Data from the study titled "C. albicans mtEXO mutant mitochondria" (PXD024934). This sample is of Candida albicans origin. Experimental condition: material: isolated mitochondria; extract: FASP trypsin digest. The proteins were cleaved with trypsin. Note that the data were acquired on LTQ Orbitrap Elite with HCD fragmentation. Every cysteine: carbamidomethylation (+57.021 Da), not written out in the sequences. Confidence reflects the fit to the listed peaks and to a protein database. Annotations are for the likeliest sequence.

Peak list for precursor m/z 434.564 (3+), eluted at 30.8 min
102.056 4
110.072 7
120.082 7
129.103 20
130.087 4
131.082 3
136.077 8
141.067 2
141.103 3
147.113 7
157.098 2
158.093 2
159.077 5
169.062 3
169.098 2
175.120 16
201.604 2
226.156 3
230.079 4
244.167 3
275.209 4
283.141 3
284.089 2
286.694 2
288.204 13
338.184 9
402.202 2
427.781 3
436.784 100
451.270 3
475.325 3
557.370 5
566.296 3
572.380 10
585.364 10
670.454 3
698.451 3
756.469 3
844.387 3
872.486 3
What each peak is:
y(1): 147.113
y(2): 275.209
y(4): 475.325
y(5): 572.380
y(5)++: 286.694
y(8): 872.486
b(2): 159.077
y(1)-H2O: 129.103
y(1)-NH3: 130.087
b(2)-H2O: 141.067
a(2): 131.082
Peptide: TGDGVNDAPSLKK [high]
Share of listed intensity explained: 22%
Bond coverage: 6 of 12
Neutral mass: 1300.670 Da
Residues whose order the peaks leave open: T1-G2, D3-V5, N6-A8, S10-L11